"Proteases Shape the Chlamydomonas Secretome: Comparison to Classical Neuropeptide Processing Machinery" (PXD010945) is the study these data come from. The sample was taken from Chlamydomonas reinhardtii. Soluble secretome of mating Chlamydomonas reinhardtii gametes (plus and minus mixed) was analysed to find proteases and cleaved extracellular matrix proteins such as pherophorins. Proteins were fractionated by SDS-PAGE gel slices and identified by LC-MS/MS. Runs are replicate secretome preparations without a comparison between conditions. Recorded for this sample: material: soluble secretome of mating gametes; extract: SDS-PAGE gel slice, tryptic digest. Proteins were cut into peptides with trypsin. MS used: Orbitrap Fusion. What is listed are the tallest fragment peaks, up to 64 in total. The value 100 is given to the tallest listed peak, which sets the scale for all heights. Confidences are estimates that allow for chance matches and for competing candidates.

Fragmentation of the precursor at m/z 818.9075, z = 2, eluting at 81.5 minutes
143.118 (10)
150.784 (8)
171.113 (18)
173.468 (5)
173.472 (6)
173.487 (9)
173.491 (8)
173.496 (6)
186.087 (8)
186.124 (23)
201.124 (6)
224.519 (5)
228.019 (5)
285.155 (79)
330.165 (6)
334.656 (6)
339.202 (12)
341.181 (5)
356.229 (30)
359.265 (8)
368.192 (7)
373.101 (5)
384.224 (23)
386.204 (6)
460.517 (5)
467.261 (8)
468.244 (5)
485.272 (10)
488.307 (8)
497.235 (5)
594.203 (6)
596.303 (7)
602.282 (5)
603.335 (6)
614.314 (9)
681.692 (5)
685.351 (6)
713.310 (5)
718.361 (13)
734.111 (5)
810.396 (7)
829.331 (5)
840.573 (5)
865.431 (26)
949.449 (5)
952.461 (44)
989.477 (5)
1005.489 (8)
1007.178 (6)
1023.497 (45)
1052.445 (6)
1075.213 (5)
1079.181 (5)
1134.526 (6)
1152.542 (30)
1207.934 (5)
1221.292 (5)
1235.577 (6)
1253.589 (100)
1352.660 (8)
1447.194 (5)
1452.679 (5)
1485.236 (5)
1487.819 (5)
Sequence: VANVTEASFDDEVLK
ID confidence: 99%
Next best: none in contention
PTMs: none
Formula: C71H113N17O27
Theoretical neutral mass: 1635.7992 Da
Precursor mass error: +0.8 ppm
From protein: Thioredoxin x (TRXx, Q84XR9)
Protein positions: 35-49
Taxon: Chlamydomonas reinhardtii
Fragment matches: 1253.589 -> y11, 285.155 -> b3, 1023.497 -> y9, 952.461 -> y8, 1152.542 -> y10, 356.229 -> a4, 865.431 -> y7, 384.224 -> b4, 171.113 -> b2, 718.361 -> y6, 143.118 -> a2, 485.272 -> b5, 614.314 -> b6, 1005.489 -> y9-H2O, 467.261 -> b5-H2O, 186.087 -> internal AN, 359.265 -> y3, 488.307 -> y4, 1352.660 -> y12, 810.396 -> precursor-NH3++, 596.303 -> b6-H2O, 201.124 -> internal VT, 685.351 -> b7, 603.335 -> y5, 330.165 -> internal VTE, 386.204 -> internal ANVT, 1235.577 -> y11-H2O, 1134.526 -> y10-H2O, 468.244 -> b5-NH3